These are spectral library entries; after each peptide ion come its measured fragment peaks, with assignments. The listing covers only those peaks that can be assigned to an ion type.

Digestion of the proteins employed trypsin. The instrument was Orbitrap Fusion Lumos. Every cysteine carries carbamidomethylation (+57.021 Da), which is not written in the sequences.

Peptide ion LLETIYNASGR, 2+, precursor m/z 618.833
136.076; 0.19 = imm Y | 175.119; 0.26 = y1 | 186.088; 0.03 = internal NA | 187.144; 0.07 = internal TI-CO | 197.129; 0.03 = internal TI-H2O | 199.181; 0.48 = a2
215.139; 0.08 = internal TI | 227.176; 0.24 = b2 | 232.141; 0.06 = y2 | 243.135; 0.06 = internal LE | 278.114; 0.03 = internal YN | 302.148; 0.02 = y3-NH3
319.173; 0.05 = y3 | 356.218; 0.04 = b3 | 373.183; 0.03 = y4-NH3 | 390.211; 0.06 = y4 | 439.256; 0.09 = b4-H2O | 457.265; 0.04 = b4
487.227; 0.03 = y5-NH3 | 504.251; 0.17 = y5 | 650.291; 0.06 = y6-NH3 | 667.317; 0.87 = y6 | 763.373; 0.03 = y7-NH3 | 780.399; 0.35 = y7
881.445; 0.67 = y8 | 992.478; 0.22 = y9-H2O | 1010.488; 1.00 = y9 | 1123.566; 0.16 = y10
Reliability: secure

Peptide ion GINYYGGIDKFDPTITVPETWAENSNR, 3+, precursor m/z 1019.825
171.112; 0.05 = b2 | 175.118; 0.03 = y1 | 181.096; 0.02 = internal PT-H2O | 197.127; 0.01 = internal VP | 199.107; 0.05 = internal PT | 202.082; 0.01 = internal NS
227.102; 0.03 = internal PE | 228.134; 0.02 = internal IN | 244.129; 0.02 = internal DK | 250.118; 0.04 = internal NY-CO | 278.113; 0.02 = internal NY | 285.155; 0.08 = b3
298.176; 0.01 = internal TVP | 328.149; 0.03 = internal PET | 391.198; 0.02 = internal INY | 420.224; 0.02 = a4 | 441.175; 0.02 = internal NYY | 448.219; 0.03 = b4
473.208; 0.01 = y4-NH3 | 490.236; 0.06 = y4 | 506.224; 0.02 = internal DKFD | 593.260; 0.02 = y10-H2O++ | 602.264; 0.02 = y10++ | 619.287; 0.04 = y5
690.313; 0.07 = y6 | 714.305; 0.01 = internal PETWAE | 876.393; 0.05 = y7 | 960.406; 0.02 = y8-NH3 | 977.446; 0.12 = y8 | 1106.480; 0.04 = y9
1185.515; 0.03 = y10-H2O | 1186.521; 0.08 = y10-NH3 | 1203.540; 1.00 = y10 | 1228.605; 0.03 = b11 | 1302.615; 0.05 = y11 | 1343.630; 0.11 = b12
1403.663; 0.05 = y12 | 1404.655; 0.05 = y12 13C | 1524.721; 0.02 = b14-NH3 | 1714.849; 0.04 = y15
Reliability: secure